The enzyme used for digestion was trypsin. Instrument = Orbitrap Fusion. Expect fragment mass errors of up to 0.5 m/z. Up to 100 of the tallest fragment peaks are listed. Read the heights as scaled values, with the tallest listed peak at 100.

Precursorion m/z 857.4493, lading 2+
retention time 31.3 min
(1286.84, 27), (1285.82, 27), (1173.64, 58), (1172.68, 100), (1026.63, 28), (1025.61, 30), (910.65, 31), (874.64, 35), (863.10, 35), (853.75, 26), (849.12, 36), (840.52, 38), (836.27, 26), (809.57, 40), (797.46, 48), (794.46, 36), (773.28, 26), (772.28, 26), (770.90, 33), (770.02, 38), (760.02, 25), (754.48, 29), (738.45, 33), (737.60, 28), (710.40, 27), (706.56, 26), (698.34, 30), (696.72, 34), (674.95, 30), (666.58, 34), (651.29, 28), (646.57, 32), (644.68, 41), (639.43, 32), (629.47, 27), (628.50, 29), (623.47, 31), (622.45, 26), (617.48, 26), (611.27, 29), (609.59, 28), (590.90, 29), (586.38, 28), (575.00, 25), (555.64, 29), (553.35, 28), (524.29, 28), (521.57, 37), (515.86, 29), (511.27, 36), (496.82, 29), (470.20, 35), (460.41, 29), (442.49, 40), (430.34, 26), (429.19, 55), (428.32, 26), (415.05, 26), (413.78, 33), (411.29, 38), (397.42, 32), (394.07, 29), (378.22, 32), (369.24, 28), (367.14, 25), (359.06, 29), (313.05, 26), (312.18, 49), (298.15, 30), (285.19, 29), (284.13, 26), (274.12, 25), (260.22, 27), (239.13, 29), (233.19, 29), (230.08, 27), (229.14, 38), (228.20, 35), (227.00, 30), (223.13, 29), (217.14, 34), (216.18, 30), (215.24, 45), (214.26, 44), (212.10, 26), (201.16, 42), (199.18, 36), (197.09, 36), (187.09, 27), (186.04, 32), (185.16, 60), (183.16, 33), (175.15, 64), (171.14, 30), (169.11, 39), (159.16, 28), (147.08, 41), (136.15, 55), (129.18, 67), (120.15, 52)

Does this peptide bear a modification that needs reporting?
The answer is no.

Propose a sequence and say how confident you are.
VNNTIFDLSAQNHLK - 99%

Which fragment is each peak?
120.15 -> immonium F, 147.08 -> y1, 197.09 -> b2-17, 214.26 -> b2, 260.22 -> y2, 429.19 -> b4, 511.27 -> y4, 524.29 -> b5-18, 639.43 -> y5, 710.40 -> y6, 797.46 -> y7, 910.65 -> y8, 1025.61 -> y9, 1172.68 -> y10, 1173.64 -> y10+i, 1285.82 -> y11, 1286.84 -> y11+i